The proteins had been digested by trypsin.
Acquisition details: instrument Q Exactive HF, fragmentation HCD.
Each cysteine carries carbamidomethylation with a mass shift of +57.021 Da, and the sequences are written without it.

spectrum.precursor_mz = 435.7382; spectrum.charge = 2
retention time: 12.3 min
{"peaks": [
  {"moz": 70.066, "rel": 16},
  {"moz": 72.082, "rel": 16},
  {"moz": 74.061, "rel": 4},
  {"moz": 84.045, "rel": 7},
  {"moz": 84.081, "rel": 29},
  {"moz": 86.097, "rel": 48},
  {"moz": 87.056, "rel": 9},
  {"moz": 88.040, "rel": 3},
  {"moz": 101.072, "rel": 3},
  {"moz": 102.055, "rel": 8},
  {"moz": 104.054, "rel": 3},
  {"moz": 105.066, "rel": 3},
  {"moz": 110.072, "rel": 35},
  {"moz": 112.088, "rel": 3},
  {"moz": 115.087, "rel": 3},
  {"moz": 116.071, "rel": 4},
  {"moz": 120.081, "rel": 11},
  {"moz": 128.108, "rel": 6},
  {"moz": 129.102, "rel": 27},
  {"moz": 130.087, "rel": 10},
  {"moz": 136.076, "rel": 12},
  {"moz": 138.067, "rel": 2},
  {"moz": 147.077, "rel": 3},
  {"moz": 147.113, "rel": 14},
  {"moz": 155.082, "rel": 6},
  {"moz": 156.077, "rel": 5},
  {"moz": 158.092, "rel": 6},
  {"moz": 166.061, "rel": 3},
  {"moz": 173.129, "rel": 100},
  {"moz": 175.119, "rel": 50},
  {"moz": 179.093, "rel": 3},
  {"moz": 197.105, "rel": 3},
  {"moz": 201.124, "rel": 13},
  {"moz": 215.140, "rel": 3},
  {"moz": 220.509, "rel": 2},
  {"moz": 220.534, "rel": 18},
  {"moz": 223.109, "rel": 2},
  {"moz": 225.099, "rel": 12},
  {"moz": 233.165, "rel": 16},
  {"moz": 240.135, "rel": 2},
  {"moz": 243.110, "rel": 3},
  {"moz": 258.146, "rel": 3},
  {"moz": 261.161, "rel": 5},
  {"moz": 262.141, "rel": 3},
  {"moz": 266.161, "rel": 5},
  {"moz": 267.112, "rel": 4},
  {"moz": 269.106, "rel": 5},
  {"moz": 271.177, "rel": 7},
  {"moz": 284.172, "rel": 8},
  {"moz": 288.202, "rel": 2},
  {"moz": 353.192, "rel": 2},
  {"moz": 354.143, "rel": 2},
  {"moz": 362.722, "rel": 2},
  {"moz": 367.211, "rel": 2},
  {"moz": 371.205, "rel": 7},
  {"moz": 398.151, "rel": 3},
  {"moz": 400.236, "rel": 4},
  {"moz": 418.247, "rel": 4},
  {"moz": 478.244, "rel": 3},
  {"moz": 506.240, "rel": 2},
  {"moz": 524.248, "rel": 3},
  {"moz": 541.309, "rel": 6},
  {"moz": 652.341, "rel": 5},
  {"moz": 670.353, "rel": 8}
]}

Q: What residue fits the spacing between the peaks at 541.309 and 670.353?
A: Gap 129.044: glutamate (E), residue mass 129.043.

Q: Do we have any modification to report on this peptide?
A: Negative.

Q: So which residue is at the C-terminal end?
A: The residue is lysine (K).

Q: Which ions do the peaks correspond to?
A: 147.113 = y1 | 284.172 = y2 | 371.205 = y3 | 541.309 = y5 | 670.353 = y6 | 201.124 = b2 | 129.102 = y1-H2O | 130.087 = y1-NH3 | 266.161 = y2-H2O | 353.192 = y3-H2O | 652.341 = y6-H2O | 173.129 = a2 | 197.105 = int(SH-CO) | 225.099 = int(SH) | 240.135 = int(GIS-H2O) | 258.146 = int(GIS) | 84.045 = imm. E-H2O | 84.081 = imm. K-NH3 | 86.097 = imm. L/I | 102.055 = imm. E | 110.072 = imm. H

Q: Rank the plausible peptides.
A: SIEGISHK [firm]

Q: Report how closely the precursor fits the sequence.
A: The computed m/z is 435.7376; the error is therefore +1.3 ppm.